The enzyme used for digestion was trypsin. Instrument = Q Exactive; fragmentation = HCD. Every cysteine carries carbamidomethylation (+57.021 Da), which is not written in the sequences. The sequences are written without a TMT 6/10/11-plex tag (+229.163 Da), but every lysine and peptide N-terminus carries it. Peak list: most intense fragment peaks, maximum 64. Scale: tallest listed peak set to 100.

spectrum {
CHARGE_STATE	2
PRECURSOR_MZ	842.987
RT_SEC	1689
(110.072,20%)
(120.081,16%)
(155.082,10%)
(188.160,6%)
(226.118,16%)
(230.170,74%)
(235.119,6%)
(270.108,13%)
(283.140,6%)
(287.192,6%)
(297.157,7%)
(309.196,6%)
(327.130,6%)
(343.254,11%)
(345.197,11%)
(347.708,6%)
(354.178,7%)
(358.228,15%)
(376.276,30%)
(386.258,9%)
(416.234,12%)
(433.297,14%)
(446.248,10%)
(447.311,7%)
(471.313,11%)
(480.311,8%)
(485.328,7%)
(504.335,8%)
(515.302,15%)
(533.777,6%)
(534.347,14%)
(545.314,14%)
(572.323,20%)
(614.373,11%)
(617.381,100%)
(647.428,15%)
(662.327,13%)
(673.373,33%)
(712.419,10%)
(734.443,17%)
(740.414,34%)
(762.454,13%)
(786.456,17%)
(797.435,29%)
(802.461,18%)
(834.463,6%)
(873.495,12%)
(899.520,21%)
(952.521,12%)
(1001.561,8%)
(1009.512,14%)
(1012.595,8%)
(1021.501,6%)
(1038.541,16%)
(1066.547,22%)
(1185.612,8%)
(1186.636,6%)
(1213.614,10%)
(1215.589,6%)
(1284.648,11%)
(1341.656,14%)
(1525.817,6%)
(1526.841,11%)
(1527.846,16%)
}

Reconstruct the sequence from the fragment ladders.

The precursor at m/z 842.987 with charge 2+ has a neutral mass of 1683.959 Da.

Take water plus a proton (19.018) as the start and read the y series from the C-terminus:
y1 376.276: +357.258 = K(+229.16)
y2 433.297: +57.021 = G
y3 534.347: +101.050 = T
y4 647.428: +113.081 = L/I
y5 762.454: +115.026 = D
y6 899.520: +137.066 = H
y7 1012.595: +113.075 = L/I
The whole peptide (MH+) lies 672.37 above the last y ion, matching an unassigned stretch

b ladder, starting at 1.007 for a proton, read from the N-terminus:
b1 345.197: +344.190 = D with the terminal +229.16
b2 446.248: +101.051 = T
b3 545.314: +99.066 = V
b4 673.373: +128.059 = Q
b5 786.456: +113.083 = L/I
b7 1038.541: +252.085 = a gap that could be D + H

The sequence assigned to this spectrum is DTVQIHDITGK, and its computed mass is 1683.956 Da. The masses do not tell L from I, so that choice is not read from the ladders.

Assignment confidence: confident
Interpreted peaks: 110.072 H immonium, 230.170 tag ion, 345.197 b1, 376.276 y1, 433.297 y2, 446.248 b2, 534.347 y3, 545.314 b3, 647.428 y4, 673.373 b4, 762.454 y5, 786.456 b5, 899.520 y6, 1012.595 y7, 1038.541 b7